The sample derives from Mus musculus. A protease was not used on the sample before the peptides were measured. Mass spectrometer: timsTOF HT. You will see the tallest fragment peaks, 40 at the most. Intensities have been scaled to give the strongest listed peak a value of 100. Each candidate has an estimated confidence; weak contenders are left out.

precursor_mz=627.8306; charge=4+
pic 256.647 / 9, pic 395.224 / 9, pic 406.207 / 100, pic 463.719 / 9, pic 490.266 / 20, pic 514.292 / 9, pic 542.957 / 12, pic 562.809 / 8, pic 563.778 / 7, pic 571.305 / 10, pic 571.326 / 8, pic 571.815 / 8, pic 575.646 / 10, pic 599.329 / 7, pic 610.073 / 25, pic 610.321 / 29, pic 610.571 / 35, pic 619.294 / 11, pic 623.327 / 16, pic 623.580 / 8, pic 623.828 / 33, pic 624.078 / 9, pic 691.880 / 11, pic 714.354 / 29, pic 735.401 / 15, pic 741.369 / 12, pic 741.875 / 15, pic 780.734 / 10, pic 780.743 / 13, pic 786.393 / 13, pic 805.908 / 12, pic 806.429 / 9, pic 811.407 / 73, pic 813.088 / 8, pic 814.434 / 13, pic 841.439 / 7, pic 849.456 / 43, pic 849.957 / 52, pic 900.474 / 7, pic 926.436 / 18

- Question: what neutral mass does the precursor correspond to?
  Computed: 2507.293 Da. Method: (m/z − 1.00728) × 4.

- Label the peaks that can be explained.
  490.266 (y4); 714.354 (y6); 811.407 (y7); 406.207 (y7++); 926.436 (y8); 463.719 (y8++); 563.778 (y10++); 741.369 (y13++); 780.743 (y21+++); 813.088 (y22+++); 610.073 (y22++++); 786.393 (b8); 514.292 (b10++); 571.305 (b11++); 691.880 (b13++); 735.401 (b14++); 849.456 (b16++); 619.294 (y11-NH3++); 623.327 (precursor-H2O++++); 623.580 (precursor-NH3++++); 610.321 (y22++++ 13C); 610.571 (y22++++ 13C2); 741.875 (y13++ 13C); 849.957 (b16++ 13C)

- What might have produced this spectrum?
  APSGRMSVLKNLQSLDPSHRISD
Reliability: very strong